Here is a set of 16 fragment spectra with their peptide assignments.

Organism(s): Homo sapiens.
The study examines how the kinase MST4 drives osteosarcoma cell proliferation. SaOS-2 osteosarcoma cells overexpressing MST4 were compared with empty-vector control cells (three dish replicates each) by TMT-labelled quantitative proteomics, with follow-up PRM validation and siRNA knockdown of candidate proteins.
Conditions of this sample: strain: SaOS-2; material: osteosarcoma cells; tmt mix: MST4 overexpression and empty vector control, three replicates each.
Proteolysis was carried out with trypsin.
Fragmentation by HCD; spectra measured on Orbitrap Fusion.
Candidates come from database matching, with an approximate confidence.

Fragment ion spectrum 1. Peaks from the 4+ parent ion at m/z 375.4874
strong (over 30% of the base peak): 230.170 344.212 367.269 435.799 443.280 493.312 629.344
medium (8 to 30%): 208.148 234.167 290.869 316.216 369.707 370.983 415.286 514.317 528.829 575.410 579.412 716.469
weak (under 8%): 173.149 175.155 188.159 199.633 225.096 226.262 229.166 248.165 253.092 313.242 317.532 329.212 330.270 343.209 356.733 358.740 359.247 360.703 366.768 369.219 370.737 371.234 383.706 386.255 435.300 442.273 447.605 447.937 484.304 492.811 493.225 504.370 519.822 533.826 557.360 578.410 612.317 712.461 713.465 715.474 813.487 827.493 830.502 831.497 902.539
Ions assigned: 367.269 is y2^2+ +K[TMT6plex]K[TMT6plex] | 435.799 is y3^2+ +H | 290.869 is y3^3+ | 493.312 is y4^2+ +D | 329.212 is y4^3+ | 528.829 is y5^2+ +A | 344.212 is b1 +[TMT6plex]-N | 443.280 is b2 +V | 514.317 is b3 +A | 629.344 is b4 +D | 383.706 is b5^2+ +H | 359.247 is y1-NH3 | 484.304 is y4-H2O^2+ | 519.822 is y5-H2O^2+ | 612.317 is b4-NH3 | 316.216 is a1 | 415.286 is a2 | 370.983 is precursor-H2O^4+ | 371.234 is precursor-NH3^4+ | 225.096 is internal DH-CO | 253.092 is internal DH | 230.170 is tag ion
First choice: [TMT6plex]-NVADHK[TMT6plex]K[TMT6plex]
Reliability: secure
Other possibilities: n/a
PTMs: a TMT 6/10/11-plex tag on the N-terminus, a TMT 6/10/11-plex tag on K6 and a TMT 6/10/11-plex tag on K7; Calculated monoisotopic mass: 1497.9236 Da; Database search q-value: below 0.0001; Source protein: Histone deacetylase 2 (HDAC2, Q92769)

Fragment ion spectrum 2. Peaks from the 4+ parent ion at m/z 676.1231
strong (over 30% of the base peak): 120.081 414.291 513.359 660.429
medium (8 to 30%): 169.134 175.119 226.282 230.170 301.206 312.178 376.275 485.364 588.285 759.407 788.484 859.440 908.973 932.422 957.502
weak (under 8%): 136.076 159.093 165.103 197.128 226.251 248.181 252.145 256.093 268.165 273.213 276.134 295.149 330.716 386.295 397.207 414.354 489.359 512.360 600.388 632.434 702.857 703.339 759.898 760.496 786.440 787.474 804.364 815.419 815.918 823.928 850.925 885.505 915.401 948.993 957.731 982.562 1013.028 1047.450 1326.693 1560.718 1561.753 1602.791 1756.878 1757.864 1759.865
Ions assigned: 175.119 is y1 +R | 312.178 is y2 +H | 588.285 is y4 +FE | 804.364 is y6 +TD | 932.422 is y7 +Q | 1047.450 is y8 +D | 702.857 is y9^2+ +K[TMT6plex] | 823.928 is y11^2+ +EL | 859.440 is y12^2+ +A | 908.973 is y13^2+ +V | 957.502 is y14^2+ +P | 301.206 is b1 +[TMT6plex]-A | 414.291 is b2 +L | 513.359 is b3 +V | 660.429 is b4 +F | 788.484 is b5 +Q | 295.149 is y2-NH3 | 915.401 is y7-NH3 | 850.925 is y12-NH3^2+ | 948.993 is y14-NH3^2+ | 273.213 is a1 | 386.295 is a2 | 485.364 is a3 | 632.434 is a4 | 760.496 is a5 | 169.134 is internal PV-CO | 197.128 is internal PV | 268.165 is internal PVA | 276.134 is internal FQ | 397.207 is internal PVAE | 600.388 is internal ELK[TMT6plex] | 120.081 is immonium F | 230.170 is tag ion
First choice: [TMT6plex]-ALVFQPVAELK[TMT6plex]DQTDFEHR
Reliability: secure
Other possibilities: n/a
PTMs: a TMT 6/10/11-plex tag on the N-terminus and a TMT 6/10/11-plex tag on K11; Calculated monoisotopic mass: 2700.4641 Da; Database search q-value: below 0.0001; Source protein: ATP-dependent 6-phosphofructokinase, muscle type (PFKM, P08237)

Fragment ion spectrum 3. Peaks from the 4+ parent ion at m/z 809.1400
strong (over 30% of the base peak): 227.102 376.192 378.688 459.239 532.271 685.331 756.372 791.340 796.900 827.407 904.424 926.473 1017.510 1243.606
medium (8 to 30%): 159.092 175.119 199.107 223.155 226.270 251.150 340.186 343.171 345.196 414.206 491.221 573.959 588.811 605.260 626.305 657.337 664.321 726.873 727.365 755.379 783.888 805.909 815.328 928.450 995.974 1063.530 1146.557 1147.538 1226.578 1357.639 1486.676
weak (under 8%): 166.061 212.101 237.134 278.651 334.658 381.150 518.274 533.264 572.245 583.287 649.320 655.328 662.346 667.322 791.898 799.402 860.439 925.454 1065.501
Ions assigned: 175.119 is y1 +R | 376.192 is y3 +NS | 491.221 is y4 +D | 605.260 is y5 +N | 791.340 is y6 +W | 904.424 is y7 +I | 1017.510 is y8 +L | 1146.557 is y9 +E | 1243.606 is y10 +P | 1357.639 is y11 +N | 1486.676 is y12 +E | 345.196 is b1 +[TMT6plex]-D | 459.239 is b2 +N | 685.331 is b4 +PE | 756.372 is b5 +A | 827.407 is b6 +A | 926.473 is b7 +V | 1063.530 is b8 +H | 532.271 is b8^2+ | 588.811 is b9^2+ +I | 662.346 is b10^2+ +F | 726.873 is b11^2+ +E | 755.379 is b12^2+ +G | 805.909 is b13^2+ +T | 583.287 is b14^3+ +H | 626.305 is b15^3+ +E | 995.974 is b16^2+ +N | 664.321 is b16^3+ | 1226.578 is y10-NH3 | 667.322 is b4-H2O | 796.900 is b13-H2O^2+ | 657.337 is a4 | 199.107 is internal PE-CO | 212.101 is internal NP | 223.155 is internal HI-CO | 227.102 is internal PE | 237.134 is internal VH | 251.150 is internal HI | 340.186 is internal PEL | 381.150 is internal HEN | 159.092 is immonium W
First choice: [TMT6plex]-DNPEAAVHIFEGTHENPELIWNDNSR
Reliability: secure
Other possibilities: n/a
PTMs: a TMT 6/10/11-plex tag on the N-terminus; Calculated monoisotopic mass: 3232.5377 Da; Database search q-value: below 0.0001; Source protein: DnaJ homolog subfamily C member 13 (DNAJC13, O75165)

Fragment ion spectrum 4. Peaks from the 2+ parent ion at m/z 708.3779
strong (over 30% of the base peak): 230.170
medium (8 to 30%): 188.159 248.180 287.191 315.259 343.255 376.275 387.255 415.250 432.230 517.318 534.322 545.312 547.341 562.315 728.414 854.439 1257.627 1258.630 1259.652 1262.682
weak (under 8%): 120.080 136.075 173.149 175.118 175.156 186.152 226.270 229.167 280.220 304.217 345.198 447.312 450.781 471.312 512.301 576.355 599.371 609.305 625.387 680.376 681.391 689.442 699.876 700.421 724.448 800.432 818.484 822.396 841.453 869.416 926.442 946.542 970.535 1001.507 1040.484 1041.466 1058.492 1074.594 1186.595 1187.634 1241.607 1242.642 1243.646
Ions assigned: 376.275 is y1 +K[TMT6plex] | 547.341 is y3 +GN | 854.439 is y5 +FC[Carbamidomethyl] | 1001.507 is y6 +F | 287.191 is b1 +[TMT6plex]-G | 415.250 is b2 +Q | 562.315 is b3 +F | 869.416 is b5 +FC[Carbamidomethyl] | 926.442 is b6 +G | 1040.484 is b7 +N | 387.255 is a2 | 534.322 is a3 | 120.080 is immonium F | 230.170 is tag ion
First choice: [TMT6plex]-GQFFC[Carbamidomethyl]GNK[TMT6plex]
Reliability: secure
Other possibilities: n/a
PTMs: a TMT 6/10/11-plex tag on the N-terminus, carbamidomethylation on C5 and a TMT 6/10/11-plex tag on K8; Calculated monoisotopic mass: 1414.7433 Da; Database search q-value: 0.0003; Source protein: Protein FRA10AC1 (FRA10AC1, Q70Z53)

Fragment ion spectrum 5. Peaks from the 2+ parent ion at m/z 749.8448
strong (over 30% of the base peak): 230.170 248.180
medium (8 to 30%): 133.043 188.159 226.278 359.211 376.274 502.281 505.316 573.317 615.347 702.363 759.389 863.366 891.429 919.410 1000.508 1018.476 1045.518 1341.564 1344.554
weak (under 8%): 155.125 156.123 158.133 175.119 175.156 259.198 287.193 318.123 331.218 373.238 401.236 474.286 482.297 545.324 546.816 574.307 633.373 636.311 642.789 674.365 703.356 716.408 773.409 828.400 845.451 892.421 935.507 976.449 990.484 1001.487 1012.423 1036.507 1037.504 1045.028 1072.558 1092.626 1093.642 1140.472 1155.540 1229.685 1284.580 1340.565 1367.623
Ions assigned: 175.119 is y1 +R | 636.311 is y5 | 1012.423 is y8 +SC[Carbamidomethyl]E | 1140.472 is y9 +Q | 359.211 is b1 +[TMT6plex]-E | 574.307 is b3 +QS | 863.366 is b5 +C[Carbamidomethyl]E | 976.449 is b6 +L | 318.123 is y2-NH3 | 331.218 is a1 | 133.043 is immonium C(cam) | 230.170 is tag ion
First choice: [TMT6plex]-EQSC[Carbamidomethyl]ELSTC[Carbamidomethyl]R
Reliability: probable
Other possibilities: n/a
PTMs: a TMT 6/10/11-plex tag on the N-terminus, carbamidomethylation on C4 and carbamidomethylation on C9; Calculated monoisotopic mass: 1497.6755 Da; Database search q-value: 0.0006; Source protein: Centrosomal protein of 85 kDa (CEP85, Q6P2H3)

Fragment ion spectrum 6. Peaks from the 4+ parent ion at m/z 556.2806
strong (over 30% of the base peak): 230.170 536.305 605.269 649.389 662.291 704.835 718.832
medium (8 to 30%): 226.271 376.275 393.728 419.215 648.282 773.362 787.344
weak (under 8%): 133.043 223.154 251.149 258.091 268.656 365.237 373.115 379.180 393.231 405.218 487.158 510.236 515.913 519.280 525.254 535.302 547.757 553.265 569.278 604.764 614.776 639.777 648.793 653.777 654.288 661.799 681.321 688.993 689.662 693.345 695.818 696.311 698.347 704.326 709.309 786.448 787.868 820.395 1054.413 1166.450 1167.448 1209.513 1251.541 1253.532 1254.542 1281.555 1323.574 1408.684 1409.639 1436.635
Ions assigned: 376.275 is y1 +K[TMT6plex] | 536.305 is y2 +C[Carbamidomethyl] | 268.656 is y2^2+ | 649.389 is y3 +L | 786.448 is y4 +H | 393.728 is y4^2+ | 693.345 is y9^2+ | 393.231 is b1 +[TMT6plex]-Y | 553.265 is b2 +C[Carbamidomethyl] | 681.321 is b3 +Q | 419.215 is b4^2+ +R | 547.757 is b6^2+ +PC[Carbamidomethyl] | 605.269 is b7^2+ +D | 1323.574 is b8 +N | 662.291 is b8^2+ | 718.832 is b9^2+ +L | 519.280 is y2-NH3 | 820.395 is b4-NH3 | 653.777 is b8-NH3^2+ | 365.237 is a1 | 223.154 is internal LH-CO | 251.149 is internal LH | 258.091 is internal PC[Carbamidomethyl] | 373.115 is internal PC[Carbamidomethyl]D | 487.158 is internal PC[Carbamidomethyl]DN | 133.043 is immonium C(cam) | 230.170 is tag ion
First choice: [TMT6plex]-YC[Carbamidomethyl]QRPC[Carbamidomethyl]DNLHLC[Carbamidomethyl]K[TMT6plex]
Reliability: secure
Other possibilities: n/a
PTMs: a TMT 6/10/11-plex tag on the N-terminus, carbamidomethylation on C2, carbamidomethylation on C6, carbamidomethylation on C12 and a TMT 6/10/11-plex tag on K13; Calculated monoisotopic mass: 2221.0960 Da; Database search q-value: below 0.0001; Source protein: Zinc finger CCCH-type antiviral protein 1 (ZC3HAV1, Q7Z2W4)

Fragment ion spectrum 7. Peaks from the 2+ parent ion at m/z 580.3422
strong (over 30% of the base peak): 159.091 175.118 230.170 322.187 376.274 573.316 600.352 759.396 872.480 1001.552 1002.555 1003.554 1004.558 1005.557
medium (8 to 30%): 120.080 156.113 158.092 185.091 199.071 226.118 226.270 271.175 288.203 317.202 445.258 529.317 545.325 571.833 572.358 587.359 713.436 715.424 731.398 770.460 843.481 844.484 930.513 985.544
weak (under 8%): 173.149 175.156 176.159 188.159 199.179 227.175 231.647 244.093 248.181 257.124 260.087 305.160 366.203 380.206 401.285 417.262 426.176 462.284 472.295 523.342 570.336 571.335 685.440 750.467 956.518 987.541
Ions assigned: 175.118 is y1 +R | 288.203 is y2 +L | 401.285 is y3 +L | 587.359 is y4 +W | 715.424 is y5 +Q | 843.481 is y6 +Q | 317.202 is b1 +[TMT6plex]-S | 445.258 is b2 +Q | 573.316 is b3 +Q | 759.396 is b4 +W | 872.480 is b5 +L | 158.092 is y1-NH3 | 271.175 is y2-NH3 | 570.336 is y4-NH3 | 417.262 is a2 | 545.325 is a3 | 731.398 is a4 | 844.484 is a5 | 571.335 is precursor-H2O^2+ | 571.833 is precursor-NH3^2+ | 159.091 is immonium W | 230.170 is tag ion
First choice: [TMT6plex]-SQQWLLR
Reliability: secure
Other possibilities: n/a
PTMs: a TMT 6/10/11-plex tag on the N-terminus; Calculated monoisotopic mass: 1158.6712 Da; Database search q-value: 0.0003

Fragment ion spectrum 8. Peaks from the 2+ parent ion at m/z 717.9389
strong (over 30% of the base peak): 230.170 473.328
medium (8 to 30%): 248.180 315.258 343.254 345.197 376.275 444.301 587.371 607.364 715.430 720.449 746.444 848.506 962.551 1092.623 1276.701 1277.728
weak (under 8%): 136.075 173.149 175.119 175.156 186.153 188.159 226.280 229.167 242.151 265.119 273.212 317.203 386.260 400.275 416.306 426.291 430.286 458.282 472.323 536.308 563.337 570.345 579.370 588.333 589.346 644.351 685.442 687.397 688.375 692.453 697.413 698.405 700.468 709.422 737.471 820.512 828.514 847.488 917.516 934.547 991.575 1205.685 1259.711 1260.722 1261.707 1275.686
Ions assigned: 376.275 is y1 +K[TMT6plex] | 473.328 is y2 +P | 587.371 is y3 +N | 715.430 is y4 +Q | 828.514 is y5 +L | 991.575 is y6 +Y | 1092.623 is y7 +T | 343.254 is b1 +[TMT6plex]-I | 444.301 is b2 +T | 607.364 is b3 +Y | 720.449 is b4 +L | 848.506 is b5 +Q | 962.551 is b6 +N | 570.345 is y3-NH3 | 698.405 is y4-NH3 | 426.291 is b2-H2O | 315.258 is a1 | 416.306 is a2 | 579.370 is a3 | 692.453 is a4 | 820.512 is a5 | 709.422 is precursor-NH3^2+ | 242.151 is internal LQ | 265.119 is internal TY | 136.075 is immonium Y | 230.170 is tag ion
First choice: [TMT6plex]-ITYLQNPK[TMT6plex]
Reliability: secure
Other possibilities: n/a
PTMs: a TMT 6/10/11-plex tag on the N-terminus and a TMT 6/10/11-plex tag on K8; Calculated monoisotopic mass: 1433.8648 Da; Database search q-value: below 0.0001; Source protein: Alpha-(1,6)-fucosyltransferase (FUT8, Q9BYC5)

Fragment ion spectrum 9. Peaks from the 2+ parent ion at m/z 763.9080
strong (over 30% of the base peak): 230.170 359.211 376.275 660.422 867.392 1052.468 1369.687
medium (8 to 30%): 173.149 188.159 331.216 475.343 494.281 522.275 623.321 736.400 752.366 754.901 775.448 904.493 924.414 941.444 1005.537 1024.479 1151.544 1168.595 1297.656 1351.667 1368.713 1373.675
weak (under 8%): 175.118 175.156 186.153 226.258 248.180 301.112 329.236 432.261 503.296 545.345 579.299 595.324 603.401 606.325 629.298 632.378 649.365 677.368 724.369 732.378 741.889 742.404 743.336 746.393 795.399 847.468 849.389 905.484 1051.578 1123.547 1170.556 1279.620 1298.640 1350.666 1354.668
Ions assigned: 376.275 is y1 +K[TMT6plex] | 475.343 is y2 +V | 603.401 is y3 +Q | 660.422 is y4 +G | 775.448 is y5 +D | 904.493 is y6 +E | 1005.537 is y7 +T | 1168.595 is y8 +Y | 359.211 is b1 +[TMT6plex]-E | 522.275 is b2 +Y | 623.321 is b3 +T | 752.366 is b4 +E | 867.392 is b5 +D | 924.414 is b6 +G | 1052.468 is b7 +Q | 1151.544 is b8 +V | 849.389 is b5-H2O | 331.216 is a1 | 494.281 is a2 | 595.324 is a3 | 724.369 is a4 | 1024.479 is a7 | 1123.547 is a8 | 754.901 is precursor-H2O^2+ | 301.112 is internal DGQ | 230.170 is tag ion
First choice: [TMT6plex]-EYTEDGQVK[TMT6plex]
Reliability: secure
Other possibilities: n/a
PTMs: a TMT 6/10/11-plex tag on the N-terminus and a TMT 6/10/11-plex tag on K9; Calculated monoisotopic mass: 1525.8030 Da; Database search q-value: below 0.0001; Source protein: Transmembrane protein 43 (TMEM43, Q9BTV4)

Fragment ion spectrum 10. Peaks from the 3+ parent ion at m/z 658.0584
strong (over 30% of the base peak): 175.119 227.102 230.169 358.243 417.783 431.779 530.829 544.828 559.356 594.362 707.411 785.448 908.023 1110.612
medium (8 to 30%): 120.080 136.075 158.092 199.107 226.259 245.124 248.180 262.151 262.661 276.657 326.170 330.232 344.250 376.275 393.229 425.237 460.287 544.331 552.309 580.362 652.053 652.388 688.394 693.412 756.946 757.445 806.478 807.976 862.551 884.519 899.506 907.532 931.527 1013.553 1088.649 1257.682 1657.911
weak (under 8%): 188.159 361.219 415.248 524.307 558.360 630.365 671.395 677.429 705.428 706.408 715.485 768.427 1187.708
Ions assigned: 175.119 is y1 +R | 262.151 is y2 +S | 361.219 is y3 +V | 460.287 is y4 +V | 559.356 is y5 +V | 688.394 is y6 +E | 785.448 is y7 +P | 393.229 is y7^2+ | 884.519 is y8 +V | 1013.553 is y9 +E | 1110.612 is y10 +P | 1257.682 is y11 +F | 807.976 is y12^2+ +K[TMT6plex] | 715.485 is b2 +[TMT6plex]-QK[TMT6plex] | 358.243 is b2^2+ | 862.551 is b3 +F | 431.779 is b3^2+ | 1088.649 is b5 +PE | 544.828 is b5^2+ | 1187.708 is b6 +V | 594.362 is b6^2+ | 707.411 is b8^2+ +PE | 756.946 is b9^2+ +V | 806.478 is b10^2+ +V | 158.092 is y1-NH3 | 245.124 is y2-NH3 | 768.427 is y7-NH3 | 330.232 is a1 | 652.053 is precursor-H2O^3+ | 652.388 is precursor-NH3^3+ | 199.107 is internal PE-CO | 227.102 is internal PE | 326.170 is internal PEV | 425.237 is internal VPEV | 524.307 is internal PEVVV | 120.080 is immonium F | 230.169 is tag ion | 757.445 is b9^2+ iso1
First choice: [TMT6plex]-QK[TMT6plex]FPEVPEVVVSR
Reliability: secure
Other possibilities: n/a
PTMs: a TMT 6/10/11-plex tag on the N-terminus and a TMT 6/10/11-plex tag on K2; Calculated monoisotopic mass: 1971.1559 Da; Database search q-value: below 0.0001; Source protein: TGF-beta-activated kinase 1 and MAP3K7-binding protein 2 (TAB2, Q9NYJ8)

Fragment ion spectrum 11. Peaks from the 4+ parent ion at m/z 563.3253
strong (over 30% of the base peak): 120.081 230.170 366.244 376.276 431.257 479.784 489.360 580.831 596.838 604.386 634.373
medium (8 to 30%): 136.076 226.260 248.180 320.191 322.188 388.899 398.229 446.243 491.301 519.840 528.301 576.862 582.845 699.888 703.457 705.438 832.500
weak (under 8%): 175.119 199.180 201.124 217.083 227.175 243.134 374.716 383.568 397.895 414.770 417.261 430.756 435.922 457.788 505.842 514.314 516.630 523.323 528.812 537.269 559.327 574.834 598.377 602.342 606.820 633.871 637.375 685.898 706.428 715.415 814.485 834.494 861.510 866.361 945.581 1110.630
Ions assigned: 376.276 is y1 +K[TMT6plex] | 489.360 is y2 +L | 604.386 is y3 +D | 705.438 is y4 +T | 366.244 is b3^2+ +[TMT6plex]-SGK[TMT6plex] | 414.770 is b4^2+ +P | 519.840 is b6^2+ +PI | 576.862 is b7^2+ +N | 634.373 is b8^2+ +D | 699.888 is b9^2+ +M | 834.494 is y5-H2O | 537.269 is internal PPIND | 120.081 is immonium F | 230.170 is tag ion
First choice: [TMT6plex]-SGK[TMT6plex]PPINDMFTDLK[TMT6plex]
Reliability: secure
Other possibilities: n/a
PTMs: a TMT 6/10/11-plex tag on the N-terminus, a TMT 6/10/11-plex tag on K3 and a TMT 6/10/11-plex tag on K14; Calculated monoisotopic mass: 2249.2698 Da; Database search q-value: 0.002; Source protein: Utrophin (UTRN, P46939)

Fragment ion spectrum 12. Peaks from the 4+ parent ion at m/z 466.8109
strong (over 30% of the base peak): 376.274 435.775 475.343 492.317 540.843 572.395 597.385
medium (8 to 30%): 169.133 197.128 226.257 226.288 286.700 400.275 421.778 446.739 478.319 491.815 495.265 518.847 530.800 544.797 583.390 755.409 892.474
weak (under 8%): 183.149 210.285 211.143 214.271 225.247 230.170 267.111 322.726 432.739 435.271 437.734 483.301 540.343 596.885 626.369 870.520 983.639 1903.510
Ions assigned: 376.274 is y1 +K[TMT6plex] | 475.343 is y2 +V | 572.395 is y3 +P | 286.700 is y3^2+ | 322.726 is b2^2+ +[TMT6plex]-K[TMT6plex]G | 435.775 is b4^2+ +PE | 492.317 is b5^2+ +L | 540.843 is b6^2+ +P | 597.385 is b7^2+ +L | 169.133 is internal VP-CO | 183.149 is internal LP-CO | 197.128 is internal VP | 211.143 is internal LP | 230.170 is tag ion
First choice: [TMT6plex]-K[TMT6plex]GPELPLVPVK[TMT6plex]
Reliability: secure
Other possibilities: n/a
PTMs: a TMT 6/10/11-plex tag on the N-terminus, a TMT 6/10/11-plex tag on K1 and a TMT 6/10/11-plex tag on K11; Calculated monoisotopic mass: 1863.2166 Da; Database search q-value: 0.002; Source protein: U5 small nuclear ribonucleoprotein 40 kDa protein (SNRNP40, Q96DI7)

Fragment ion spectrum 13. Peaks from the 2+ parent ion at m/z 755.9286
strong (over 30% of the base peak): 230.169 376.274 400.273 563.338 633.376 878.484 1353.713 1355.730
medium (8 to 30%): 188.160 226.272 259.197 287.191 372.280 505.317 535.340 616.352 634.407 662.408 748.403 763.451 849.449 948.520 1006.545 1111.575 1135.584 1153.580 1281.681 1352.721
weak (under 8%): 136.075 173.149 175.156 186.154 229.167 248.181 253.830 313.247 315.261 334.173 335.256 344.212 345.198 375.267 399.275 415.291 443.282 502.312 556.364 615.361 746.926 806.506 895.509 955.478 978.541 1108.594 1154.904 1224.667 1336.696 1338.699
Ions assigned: 376.274 is y1 +K[TMT6plex] | 505.317 is y2 +E | 633.376 is y3 +Q | 748.403 is y4 +D | 849.449 is y5 +T | 948.520 is y6 +V | 1111.575 is y7 +Y | 1224.667 is y8 +L | 287.191 is b1 +[TMT6plex]-G | 400.273 is b2 +L | 563.338 is b3 +Y | 662.408 is b4 +V | 763.451 is b5 +T | 878.484 is b6 +D | 1006.545 is b7 +Q | 1135.584 is b8 +E | 615.361 is y3-H2O | 616.352 is y3-NH3 | 259.197 is a1 | 372.280 is a2 | 535.340 is a3 | 634.407 is a4 | 978.541 is a7 | 746.926 is precursor-H2O^2+ | 136.075 is immonium Y | 230.169 is tag ion
First choice: [TMT6plex]-GLYVTDQEK[TMT6plex]
Reliability: secure
Other possibilities: n/a
PTMs: a TMT 6/10/11-plex tag on the N-terminus and a TMT 6/10/11-plex tag on K9; Calculated monoisotopic mass: 1509.8445 Da; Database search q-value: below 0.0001; Source protein: Calmodulin-regulated spectrin-associated protein 2 (CAMSAP2, Q08AD1)

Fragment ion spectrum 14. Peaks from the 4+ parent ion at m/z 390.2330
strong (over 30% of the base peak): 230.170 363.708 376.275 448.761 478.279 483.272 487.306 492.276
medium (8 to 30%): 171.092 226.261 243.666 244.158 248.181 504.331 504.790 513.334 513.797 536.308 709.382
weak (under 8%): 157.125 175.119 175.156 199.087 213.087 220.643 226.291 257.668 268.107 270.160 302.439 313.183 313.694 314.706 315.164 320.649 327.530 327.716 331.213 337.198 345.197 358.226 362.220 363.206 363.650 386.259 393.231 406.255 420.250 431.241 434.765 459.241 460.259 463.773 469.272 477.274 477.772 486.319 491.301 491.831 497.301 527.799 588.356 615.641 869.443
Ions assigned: 376.275 is y1 +K[TMT6plex] | 504.331 is y2 +Q | 358.226 is b1 +[TMT6plex]-Q | 257.668 is b2^2+ +R | 363.708 is b4^2+ +PD | 420.250 is b5^2+ +L | 448.761 is b6^2+ +G | 492.276 is b7^2+ +S | 527.799 is b8^2+ +A | 486.319 is y2-H2O | 487.306 is y2-NH3 | 244.158 is y2-NH3^2+ | 513.797 is y8-H2O^2+ | 497.301 is b2-NH3 | 709.382 is b4-NH3 | 483.272 is b7-H2O^2+ | 213.087 is internal PD | 230.170 is tag ion
First choice: [TMT6plex]-QRPDLGSAQK[TMT6plex]
Reliability: secure
Other possibilities: n/a
PTMs: a TMT 6/10/11-plex tag on the N-terminus and a TMT 6/10/11-plex tag on K10; Calculated monoisotopic mass: 1556.9040 Da; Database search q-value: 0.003; Source protein: DNA replication licensing factor MCM4 (MCM4, P33991)

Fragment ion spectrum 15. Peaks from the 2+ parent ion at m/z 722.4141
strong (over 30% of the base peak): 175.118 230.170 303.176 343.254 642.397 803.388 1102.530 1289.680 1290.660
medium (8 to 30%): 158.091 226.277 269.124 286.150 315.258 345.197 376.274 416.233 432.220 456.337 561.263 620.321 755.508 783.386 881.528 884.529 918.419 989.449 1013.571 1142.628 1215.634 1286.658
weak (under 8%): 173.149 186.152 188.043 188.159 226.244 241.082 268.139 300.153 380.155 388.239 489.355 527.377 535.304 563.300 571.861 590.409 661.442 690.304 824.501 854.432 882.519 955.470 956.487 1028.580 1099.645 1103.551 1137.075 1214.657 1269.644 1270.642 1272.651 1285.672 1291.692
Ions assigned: 376.274 is y1 +K[TMT6plex] | 489.355 is y2 +L | 590.409 is y3 +T | 661.442 is y4 +A | 824.501 is y5 +Y | 881.528 is y6 +G | 345.197 is b1 +[TMT6plex]-D | 416.233 is b2 +A | 563.300 is b3 +F | 620.321 is b4 +G | 783.386 is b5 +Y | 955.470 is b7 +AT | 388.239 is a2 | 535.304 is a3 | 230.170 is tag ion
First choice: [TMT6plex]-DAFGYATLK[TMT6plex]
Reliability: probable
Other possibilities: n/a
PTMs: a TMT 6/10/11-plex tag on the N-terminus and a TMT 6/10/11-plex tag on K9; Calculated monoisotopic mass: 1442.8175 Da; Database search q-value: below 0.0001; Source protein: Rapamycin-insensitive companion of mTOR (RICTOR, Q6R327)

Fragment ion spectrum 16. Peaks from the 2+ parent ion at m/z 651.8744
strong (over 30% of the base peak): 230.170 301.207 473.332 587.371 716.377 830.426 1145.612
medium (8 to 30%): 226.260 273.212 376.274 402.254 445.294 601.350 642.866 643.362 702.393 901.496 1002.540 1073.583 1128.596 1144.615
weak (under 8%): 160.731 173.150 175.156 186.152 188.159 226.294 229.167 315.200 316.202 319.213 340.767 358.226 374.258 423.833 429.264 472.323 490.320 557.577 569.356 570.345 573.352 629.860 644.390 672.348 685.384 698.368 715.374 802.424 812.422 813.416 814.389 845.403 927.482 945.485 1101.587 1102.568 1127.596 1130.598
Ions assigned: 376.274 is y1 +K[TMT6plex] | 473.332 is y2 +P | 587.371 is y3 +N | 702.393 is y4 +D | 901.496 is y6 +AQ | 1002.540 is y7 +T | 301.207 is b1 +[TMT6plex]-A | 402.254 is b2 +T | 601.350 is b4 +AQ | 716.377 is b5 +D | 830.426 is b6 +N | 927.482 is b7 +P | 570.345 is y3-NH3 | 813.416 is y5-NH3 | 698.368 is b5-H2O | 812.422 is b6-H2O | 273.212 is a1 | 374.258 is a2 | 445.294 is a3 | 573.352 is a4 | 802.424 is a6 | 642.866 is precursor-H2O^2+ | 643.362 is precursor-NH3^2+ | 230.170 is tag ion
First choice: [TMT6plex]-ATAQDNPK[TMT6plex]
Reliability: secure
Other possibilities: n/a
PTMs: a TMT 6/10/11-plex tag on the N-terminus and a TMT 6/10/11-plex tag on K8; Calculated monoisotopic mass: 1301.7345 Da; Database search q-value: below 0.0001; Source protein: Apoptosis-inducing factor 1, mitochondrial (AIFM1, O95831)